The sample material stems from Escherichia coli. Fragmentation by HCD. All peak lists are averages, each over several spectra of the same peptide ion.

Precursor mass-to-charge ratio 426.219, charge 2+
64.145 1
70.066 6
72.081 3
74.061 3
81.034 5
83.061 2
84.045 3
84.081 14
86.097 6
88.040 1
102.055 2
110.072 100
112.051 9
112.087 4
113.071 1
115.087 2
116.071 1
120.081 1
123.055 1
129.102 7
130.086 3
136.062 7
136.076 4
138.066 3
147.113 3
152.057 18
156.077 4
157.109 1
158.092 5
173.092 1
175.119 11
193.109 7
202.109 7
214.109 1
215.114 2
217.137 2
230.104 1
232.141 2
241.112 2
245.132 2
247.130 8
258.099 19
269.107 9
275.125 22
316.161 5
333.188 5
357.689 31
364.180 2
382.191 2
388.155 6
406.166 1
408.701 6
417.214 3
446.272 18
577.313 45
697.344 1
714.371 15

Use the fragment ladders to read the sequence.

With m/z 426.219 and charge 2+, the precursor has a neutral mass of 850.423 Da.

With water plus a proton (19.018) as the starting point, the y ladder from the C-terminus reads:
y1 175.119: +156.101 = R
y2 232.141: +57.022 = G
y3 333.188: +101.047 = T
y4 446.272: +113.084 = L/I
y5 577.313: +131.041 = M
y6 714.371: +137.058 = H
Delta (MH+ - last y): 137.06 = H

The b series is read from the N-terminus and starts from a proton (1.007):
b2 275.125: +274.118 = possibly H + H
b3 406.166: +131.041 = M

HHMITGR matches; calculated mass 850.423 Da. These steps cannot tell L from I.

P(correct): 0.99
Peak identities: T immonium = 74.061, L/I immonium = 86.097, H immonium = 110.072, R-NH3 immonium = 112.087, y1-H2O = 157.109, y1-NH3 = 158.092, y1 = 175.119, y2-NH3 = 215.114, internal-MI-CO = 217.137, y2 = 232.141, internal-HM-CO = 241.112, internal-MI = 245.132, a2 = 247.130, internal-HM = 269.107, b2 = 275.125, y3-NH3 = 316.161, y3 = 333.188, y6++ = 357.689, internal-HMI = 382.191, b3-H2O = 388.155, b3 = 406.166, p-H2O++ = 417.214, y4 = 446.272, y5 = 577.313, y6-NH3 = 697.344, y6 = 714.371